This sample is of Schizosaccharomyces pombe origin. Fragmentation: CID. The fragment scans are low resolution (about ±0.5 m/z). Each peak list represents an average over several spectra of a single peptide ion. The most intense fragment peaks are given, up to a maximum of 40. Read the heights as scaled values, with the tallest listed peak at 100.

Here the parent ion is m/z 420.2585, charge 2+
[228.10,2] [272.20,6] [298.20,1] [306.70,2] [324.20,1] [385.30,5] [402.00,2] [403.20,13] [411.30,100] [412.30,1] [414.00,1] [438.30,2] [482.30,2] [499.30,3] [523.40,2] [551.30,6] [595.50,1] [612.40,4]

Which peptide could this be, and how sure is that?
QVLNLPR
How sure: 0.99
Competing matches: -

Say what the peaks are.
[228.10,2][n/a] [272.20,6][y2] [298.20,1][n/a] [306.70,2][y5 2+] [324.20,1][n/a] [385.30,5][y3] [402.00,2][n/a] [403.20,13][n/a] [411.30,100][p-H2O 2+] [412.30,1][n/a] [414.00,1][n/a] [438.30,2][b4-NH3] [482.30,2][n/a] [499.30,3][y4] [523.40,2][n/a] [551.30,6][b5-NH3] [595.50,1][n/a] [612.40,4][y5]

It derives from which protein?
Eukaryotic translation initiation factor 4E-1 (tif451, P78954), residues 186 to 192.

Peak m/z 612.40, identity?
Ion: y5. m/z: 612.40. Corresponds to the last 5 residues (LNLPR), charge 1+.

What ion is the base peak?
The signal at m/z 411.30 is annotated p-H2O 2+: the whole peptide after loss of water.